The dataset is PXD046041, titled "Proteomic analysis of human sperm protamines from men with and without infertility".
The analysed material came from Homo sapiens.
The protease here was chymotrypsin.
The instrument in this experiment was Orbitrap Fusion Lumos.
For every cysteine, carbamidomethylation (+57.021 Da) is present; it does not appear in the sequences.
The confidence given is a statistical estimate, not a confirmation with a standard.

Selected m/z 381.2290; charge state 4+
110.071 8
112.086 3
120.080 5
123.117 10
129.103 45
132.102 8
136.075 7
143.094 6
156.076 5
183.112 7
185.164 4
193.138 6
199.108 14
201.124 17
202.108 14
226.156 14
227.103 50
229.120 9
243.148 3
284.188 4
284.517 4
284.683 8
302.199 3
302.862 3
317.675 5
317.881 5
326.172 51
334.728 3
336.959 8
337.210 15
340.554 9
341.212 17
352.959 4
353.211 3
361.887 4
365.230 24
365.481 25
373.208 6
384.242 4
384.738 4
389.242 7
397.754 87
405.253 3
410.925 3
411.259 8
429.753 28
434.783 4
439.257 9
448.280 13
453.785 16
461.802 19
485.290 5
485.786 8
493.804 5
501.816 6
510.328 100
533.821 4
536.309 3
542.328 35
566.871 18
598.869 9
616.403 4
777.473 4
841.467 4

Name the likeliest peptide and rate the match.
PEVLPKPRM[+15.9949]RGLL
Match probability: 99%
Runners-up: -

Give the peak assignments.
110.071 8 ?
112.086 3 R-NH3 immonium
120.080 5 ?
123.117 10 ?
129.103 45 ?
132.102 8 y(1)
136.075 7 ?
143.094 6 ?
156.076 5 ?
183.112 7 ?
185.164 4 ?
193.138 6 ?
199.108 14 a(2)
201.124 17 ?
202.108 14 ?
226.156 14 ?
227.103 50 b(2)
229.120 9 ?
243.148 3 ?
284.188 4 ?
284.517 4 ?
284.683 8 ?
302.199 3 ?
302.862 3 ?
317.675 5 ?
317.881 5 ?
326.172 51 b(3)
334.728 3 ?
336.959 8 ?
337.210 15 ?
340.554 9 ?
341.212 17 ?
352.959 4 ?
353.211 3 ?
361.887 4 y(9)³⁺
365.230 24 parent-CH4SO⁴⁺
365.481 25 parent-CH4SO⁴⁺ isotope
373.208 6 ?
384.242 4 ?
384.738 4 ?
389.242 7 ?
397.754 87 y(7)-CH4SO²⁺
405.253 3 ?
410.925 3 ?
411.259 8 a(4)
429.753 28 y(7)²⁺
434.783 4 ?
439.257 9 b(4)
448.280 13 ?
453.785 16 ?
461.802 19 y(8)-CH4SO²⁺
485.290 5 y(8)-NH3²⁺
485.786 8 ?
493.804 5 y(8)²⁺
501.816 6 ?
510.328 100 y(9)-CH4SO²⁺
533.821 4 ?
536.309 3 b(5)
542.328 35 y(9)²⁺
566.871 18 y(10)-CH4SO²⁺
598.869 9 y(10)²⁺
616.403 4 ?
777.473 4 ?
841.467 4 y(7)-NH3

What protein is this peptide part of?
Cytochrome c oxidase subunit 6C (COX6C, P09669), residues 3 to 15.